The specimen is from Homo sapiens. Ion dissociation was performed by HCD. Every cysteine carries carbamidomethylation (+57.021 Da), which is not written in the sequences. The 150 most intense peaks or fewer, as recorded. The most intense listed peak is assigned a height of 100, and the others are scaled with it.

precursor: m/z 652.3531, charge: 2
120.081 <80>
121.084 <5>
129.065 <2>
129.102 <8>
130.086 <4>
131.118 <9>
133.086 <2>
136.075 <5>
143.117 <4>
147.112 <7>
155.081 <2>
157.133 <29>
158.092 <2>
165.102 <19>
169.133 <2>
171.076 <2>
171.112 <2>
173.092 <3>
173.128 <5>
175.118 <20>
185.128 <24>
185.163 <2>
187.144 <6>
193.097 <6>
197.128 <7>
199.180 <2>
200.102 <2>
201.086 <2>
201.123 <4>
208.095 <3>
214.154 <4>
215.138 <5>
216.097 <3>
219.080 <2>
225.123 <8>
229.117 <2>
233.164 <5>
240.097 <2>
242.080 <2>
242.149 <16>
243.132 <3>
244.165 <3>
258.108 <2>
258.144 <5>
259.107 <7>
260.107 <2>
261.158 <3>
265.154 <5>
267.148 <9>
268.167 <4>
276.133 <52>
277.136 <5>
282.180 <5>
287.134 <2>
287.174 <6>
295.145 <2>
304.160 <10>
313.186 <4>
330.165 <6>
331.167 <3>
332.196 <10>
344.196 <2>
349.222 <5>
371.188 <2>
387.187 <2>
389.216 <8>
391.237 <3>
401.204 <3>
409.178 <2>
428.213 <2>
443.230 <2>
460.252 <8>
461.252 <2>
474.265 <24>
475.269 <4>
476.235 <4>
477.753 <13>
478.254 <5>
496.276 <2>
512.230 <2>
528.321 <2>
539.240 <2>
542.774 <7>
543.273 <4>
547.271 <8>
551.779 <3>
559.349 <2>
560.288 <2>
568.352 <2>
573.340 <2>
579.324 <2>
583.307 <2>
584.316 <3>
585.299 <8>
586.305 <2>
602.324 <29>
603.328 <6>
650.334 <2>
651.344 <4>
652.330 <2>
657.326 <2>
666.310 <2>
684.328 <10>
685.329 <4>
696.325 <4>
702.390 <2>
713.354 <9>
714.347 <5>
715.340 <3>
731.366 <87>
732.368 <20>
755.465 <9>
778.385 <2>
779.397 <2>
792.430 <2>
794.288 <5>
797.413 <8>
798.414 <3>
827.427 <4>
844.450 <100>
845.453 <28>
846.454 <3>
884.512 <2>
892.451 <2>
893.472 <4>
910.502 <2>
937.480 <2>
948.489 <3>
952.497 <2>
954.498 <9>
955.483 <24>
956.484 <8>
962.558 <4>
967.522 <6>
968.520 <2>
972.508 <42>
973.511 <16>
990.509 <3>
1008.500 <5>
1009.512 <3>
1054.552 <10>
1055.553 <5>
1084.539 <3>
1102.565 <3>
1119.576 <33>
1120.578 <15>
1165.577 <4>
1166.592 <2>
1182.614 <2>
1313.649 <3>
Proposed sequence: ALFQIEQGIER
Certainty: confident
Other possibilities: n/a
PTMs: none; Chemical formula: C58H94N16O18; Theoretical neutral mass: 1302.6932 Da; Explained intensity: 69%; Protein match: Bromodomain adjacent to zinc finger domain protein 1A (BAZ1A, Q9NRL2); Protein positions: 1083-1093; Taxon: Homo sapiens; Measured neutral mass: 1302.692 Da; Order not shown by the fragments: A1-L2, G8-I9
Fragment matches: {"120.081": "imm. F", "121.084": "imm. F 13C", "143.117": "internal-GI-CO", "157.133": "a2", "158.092": "y1-NH3", "171.112": "internal-GI", "175.118": "y1", "185.128": "b2", "214.154": "internal-QI-CO", "215.138": "internal-IE-CO", "225.123": "internal-IE-H2O", "233.164": "internal-LF-CO", "240.097": "internal-EQ-H2O", "242.149": "internal-QI", "243.132": "internal-IE", "258.108": "internal-EQ", "261.158": "internal-LF", "276.133": "internal-FQ", "277.136": "internal-FQ 13C", "287.134": "y2-NH3", "304.160": "y2", "332.196": "b3", "389.216": "internal-LFQ", "428.213": "internal-IEQG", "443.230": "b4-NH3", "460.252": "b4", "461.252": "b4 13C", "474.265": "y4", "475.269": "y4 13C", "477.753": "y8-H2O(2+)", "478.254": "y8-H2O(2+) 13C", "551.779": "y9-NH3(2+)", "560.288": "y9(2+)", "573.340": "b5", "584.316": "y5-H2O", "585.299": "y5-NH3", "586.305": "y5-NH3 13C", "602.324": "y5", "603.328": "y5 13C", "713.354": "y6-H2O", "714.347": "y6-NH3", "731.366": "y6", "732.368": "y6 13C", "827.427": "y7-NH3", "844.450": "y7", "845.453": "y7 13C", "846.454": "y7 13C2", "954.498": "y8-H2O", "955.483": "y8-NH3", "956.484": "y8-NH3 13C", "972.508": "y8", "973.511": "y8 13C", "1119.576": "y9", "1120.578": "y9 13C"}